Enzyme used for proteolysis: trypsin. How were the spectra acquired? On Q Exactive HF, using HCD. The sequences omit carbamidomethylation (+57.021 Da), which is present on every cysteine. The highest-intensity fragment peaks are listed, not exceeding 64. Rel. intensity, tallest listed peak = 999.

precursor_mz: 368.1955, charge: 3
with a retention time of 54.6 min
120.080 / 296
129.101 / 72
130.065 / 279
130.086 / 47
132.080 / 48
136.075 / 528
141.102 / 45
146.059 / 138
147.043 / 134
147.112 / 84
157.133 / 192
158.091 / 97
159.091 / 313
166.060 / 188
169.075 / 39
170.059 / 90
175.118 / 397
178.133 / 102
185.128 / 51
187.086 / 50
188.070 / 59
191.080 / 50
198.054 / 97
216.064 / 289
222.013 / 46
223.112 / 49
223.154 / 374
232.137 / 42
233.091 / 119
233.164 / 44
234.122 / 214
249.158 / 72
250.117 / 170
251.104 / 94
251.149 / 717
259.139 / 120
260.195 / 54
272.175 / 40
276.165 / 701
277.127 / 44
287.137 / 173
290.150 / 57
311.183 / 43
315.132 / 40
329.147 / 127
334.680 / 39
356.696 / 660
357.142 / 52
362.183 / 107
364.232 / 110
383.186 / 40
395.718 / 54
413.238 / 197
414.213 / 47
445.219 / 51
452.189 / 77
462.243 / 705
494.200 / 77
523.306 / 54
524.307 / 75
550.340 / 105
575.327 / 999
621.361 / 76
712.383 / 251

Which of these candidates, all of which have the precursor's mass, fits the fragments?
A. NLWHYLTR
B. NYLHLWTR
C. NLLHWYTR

NYLHLWTR, labeled B. Totals of matched b and y ions: 3 for A, 8 for B and 3 for C.

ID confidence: 0.99
Assignments: {"136.075": "imm Y", "158.091": "y1-NH3", "159.091": "imm W", "175.118": "y1", "223.112": "y3-NH3^2+", "223.154": "int LH-CO", "250.117": "a2", "251.149": "int LH", "259.139": "y2-NH3", "276.165": "y2", "356.696": "y5^2+", "364.232": "int LHL", "413.238": "y6^2+", "414.213": "b6^2+", "445.219": "y3-NH3", "462.243": "y3", "575.327": "y4", "712.383": "y5"}